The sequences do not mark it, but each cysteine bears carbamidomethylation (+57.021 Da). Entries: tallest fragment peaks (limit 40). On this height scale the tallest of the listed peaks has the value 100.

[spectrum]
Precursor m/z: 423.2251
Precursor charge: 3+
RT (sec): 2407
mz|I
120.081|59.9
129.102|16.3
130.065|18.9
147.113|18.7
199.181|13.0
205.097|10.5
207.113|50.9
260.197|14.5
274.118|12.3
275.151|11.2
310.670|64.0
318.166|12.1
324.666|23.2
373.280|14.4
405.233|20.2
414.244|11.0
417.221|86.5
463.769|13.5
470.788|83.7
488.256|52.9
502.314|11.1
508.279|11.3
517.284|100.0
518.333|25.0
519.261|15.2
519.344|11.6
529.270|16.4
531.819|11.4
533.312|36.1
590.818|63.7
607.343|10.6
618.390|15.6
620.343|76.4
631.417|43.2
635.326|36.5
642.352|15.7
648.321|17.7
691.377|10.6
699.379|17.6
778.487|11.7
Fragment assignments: y8(2+) = 517.284; prec-H2O(3+) = 417.221; y5 = 620.343; y9(2+) = 590.818; Imm-F = 120.081; a2 = 207.113; y4 = 533.312; b5(2+) = 324.666; y1 = 147.113; b5 = 648.321; y1-H2O = 129.102; y2 = 260.197; y3 = 373.280; y8-H2O(2+) = 508.279; y6 = 691.377
Match: SFRWASCLLK, very strong
Modifications: only the fixed ones | Formula: C58H90N16O14S | Matched intensity: 52% | Bond coverage: 8 of 9 | Precursor neutral mass: 1266.653 Da | Residues the ladder does not order: R3-W4

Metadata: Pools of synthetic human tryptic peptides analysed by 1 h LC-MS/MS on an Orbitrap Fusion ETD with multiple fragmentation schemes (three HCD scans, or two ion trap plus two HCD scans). Recorded for this sample: run type: standard. Fragmentation | HCD. Source: synthetic peptides.